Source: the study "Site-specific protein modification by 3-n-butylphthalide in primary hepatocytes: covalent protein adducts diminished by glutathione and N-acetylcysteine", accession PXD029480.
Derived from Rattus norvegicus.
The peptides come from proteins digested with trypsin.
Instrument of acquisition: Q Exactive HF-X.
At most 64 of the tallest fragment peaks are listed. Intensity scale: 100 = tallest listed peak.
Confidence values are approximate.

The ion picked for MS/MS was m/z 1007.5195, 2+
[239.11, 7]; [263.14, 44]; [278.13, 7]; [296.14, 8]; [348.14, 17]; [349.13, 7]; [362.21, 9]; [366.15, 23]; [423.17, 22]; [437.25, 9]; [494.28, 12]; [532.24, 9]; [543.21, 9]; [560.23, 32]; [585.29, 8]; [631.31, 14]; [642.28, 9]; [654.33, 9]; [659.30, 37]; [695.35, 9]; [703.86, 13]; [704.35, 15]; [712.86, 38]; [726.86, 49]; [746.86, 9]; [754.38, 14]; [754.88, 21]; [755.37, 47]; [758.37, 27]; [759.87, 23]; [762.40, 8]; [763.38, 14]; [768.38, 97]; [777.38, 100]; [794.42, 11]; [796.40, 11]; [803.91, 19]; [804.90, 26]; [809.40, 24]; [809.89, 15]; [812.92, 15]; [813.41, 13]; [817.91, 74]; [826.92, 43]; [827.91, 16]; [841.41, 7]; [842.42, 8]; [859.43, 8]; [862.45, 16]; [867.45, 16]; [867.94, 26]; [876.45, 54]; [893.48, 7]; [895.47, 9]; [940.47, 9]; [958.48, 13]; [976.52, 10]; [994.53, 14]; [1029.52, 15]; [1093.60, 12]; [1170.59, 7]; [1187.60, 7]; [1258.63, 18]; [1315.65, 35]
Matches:
1. NNHGHVVTVASAAGHTVVPF	99%
PTMs: none; Elemental formula: C89H136N28O26; Monoisotopic mass: 2013.0181 Da; Explained intensity: 65%; Bond coverage: 16 of 19; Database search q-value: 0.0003; Measured neutral mass: 2013.024 Da; Peptide ends: one end was not made by the enzyme; Stretches of unproven order: S11-A12, P19-F20
What each peak is: 263.14 -> y(2), 362.21 -> y(3), 893.48 -> y(18)^2, 366.15 -> b(3), 423.17 -> b(4), 560.23 -> b(5), 659.30 -> b(6), 758.37 -> b(7), 859.43 -> b(8), 958.48 -> b(9), 1029.52 -> b(10), 1187.60 -> b(12), 1258.63 -> b(13), 1315.65 -> b(14), 726.86 -> b(15)^2, 777.38 -> b(16)^2, 826.92 -> b(17)^2, 876.45 -> b(18)^2, 348.14 -> b(3)-H2O, 349.13 -> b(3)-NH3, 543.21 -> b(5)-NH3, 642.28 -> b(6)-NH3, 841.41 -> b(8)-H2O, 940.47 -> b(9)-H2O, 585.29 -> b(12)-H2O^2, 768.38 -> b(16)-H2O^2, 817.91 -> b(17)-H2O^2, 867.45 -> b(18)-H2O^2, 867.94 -> b(18)-NH3^2, 532.24 -> a(5), 631.31 -> a(6), 437.25 -> internal HVVT, 842.42 -> b(8)-H2O+i